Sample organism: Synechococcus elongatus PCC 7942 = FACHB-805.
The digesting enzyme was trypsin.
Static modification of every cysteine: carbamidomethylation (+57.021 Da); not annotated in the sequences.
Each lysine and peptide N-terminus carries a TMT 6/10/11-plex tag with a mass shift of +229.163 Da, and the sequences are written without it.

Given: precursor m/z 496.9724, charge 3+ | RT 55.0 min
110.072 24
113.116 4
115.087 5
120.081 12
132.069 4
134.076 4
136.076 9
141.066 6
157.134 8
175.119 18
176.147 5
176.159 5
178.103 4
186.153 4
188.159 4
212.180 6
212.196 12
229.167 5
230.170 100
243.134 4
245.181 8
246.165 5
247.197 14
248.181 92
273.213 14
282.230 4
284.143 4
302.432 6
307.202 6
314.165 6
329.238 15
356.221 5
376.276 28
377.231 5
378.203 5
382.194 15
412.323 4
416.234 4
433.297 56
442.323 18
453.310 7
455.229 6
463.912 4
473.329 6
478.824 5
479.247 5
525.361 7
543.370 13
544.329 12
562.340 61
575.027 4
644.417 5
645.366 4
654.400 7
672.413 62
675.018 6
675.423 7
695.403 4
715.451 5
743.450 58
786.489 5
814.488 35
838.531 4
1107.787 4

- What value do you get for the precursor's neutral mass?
  First m/z − 1.00728, then × 3: 1487.895 Da.

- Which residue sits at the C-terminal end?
  The residue is lysine (K).

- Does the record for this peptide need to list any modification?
  No modifications to list.

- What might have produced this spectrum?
  VLTEAAIEGK
Confidence: high
Alternative assignments: none

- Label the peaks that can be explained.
  m/z 376.276: y1
m/z 433.297: y2
m/z 562.340: y3
m/z 675.423: y4
m/z 329.238: b1
m/z 442.323: b2
m/z 543.370: b3
m/z 672.413: b4
m/z 743.450: b5
m/z 814.488: b6
m/z 544.329: y3-H2O
m/z 525.361: b3-H2O
m/z 654.400: b4-H2O
m/z 644.417: a4
m/z 715.451: a5
m/z 786.489: a6
m/z 243.134: internal IE
m/z 230.170: cleaved tag